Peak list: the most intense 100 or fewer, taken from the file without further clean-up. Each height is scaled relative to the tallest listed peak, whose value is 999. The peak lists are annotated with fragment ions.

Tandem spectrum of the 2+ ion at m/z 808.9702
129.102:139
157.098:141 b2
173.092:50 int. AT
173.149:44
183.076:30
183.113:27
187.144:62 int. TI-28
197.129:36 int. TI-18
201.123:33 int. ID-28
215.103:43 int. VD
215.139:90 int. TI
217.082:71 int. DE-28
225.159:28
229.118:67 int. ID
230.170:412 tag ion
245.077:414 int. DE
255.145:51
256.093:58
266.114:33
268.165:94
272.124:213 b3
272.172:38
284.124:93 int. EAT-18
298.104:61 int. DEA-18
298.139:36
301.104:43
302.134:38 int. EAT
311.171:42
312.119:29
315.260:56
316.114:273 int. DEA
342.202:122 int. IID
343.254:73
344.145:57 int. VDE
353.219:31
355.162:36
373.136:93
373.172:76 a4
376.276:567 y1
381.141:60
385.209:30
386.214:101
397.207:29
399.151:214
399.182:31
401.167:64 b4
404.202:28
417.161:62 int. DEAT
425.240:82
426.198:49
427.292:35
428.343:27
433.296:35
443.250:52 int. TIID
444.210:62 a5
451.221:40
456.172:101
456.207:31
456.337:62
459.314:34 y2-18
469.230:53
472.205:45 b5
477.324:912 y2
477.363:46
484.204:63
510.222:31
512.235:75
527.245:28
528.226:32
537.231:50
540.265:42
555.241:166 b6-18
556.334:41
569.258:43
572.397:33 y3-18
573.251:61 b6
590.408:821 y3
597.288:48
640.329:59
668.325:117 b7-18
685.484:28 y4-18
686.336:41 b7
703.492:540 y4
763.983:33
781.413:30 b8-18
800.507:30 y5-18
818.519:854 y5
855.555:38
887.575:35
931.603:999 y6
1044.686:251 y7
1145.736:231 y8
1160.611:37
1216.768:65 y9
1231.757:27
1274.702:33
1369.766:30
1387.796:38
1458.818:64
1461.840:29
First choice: GVDEATIIDILTK(+229.16), probability 99%
Modified residues: a TMT 6/10/11-plex tag on K13 | Share of listed intensity explained: 74% | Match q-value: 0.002 | Precursor neutral mass: 1615.926 Da | Order not fixed by the main ion series: G1-V2

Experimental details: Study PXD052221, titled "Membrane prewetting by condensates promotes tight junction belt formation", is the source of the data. Taxonomy: Canis lupus familiaris. The peptides come from proteins digested with trypsin. Measurements were performed with Orbitrap Fusion Lumos as the instrument.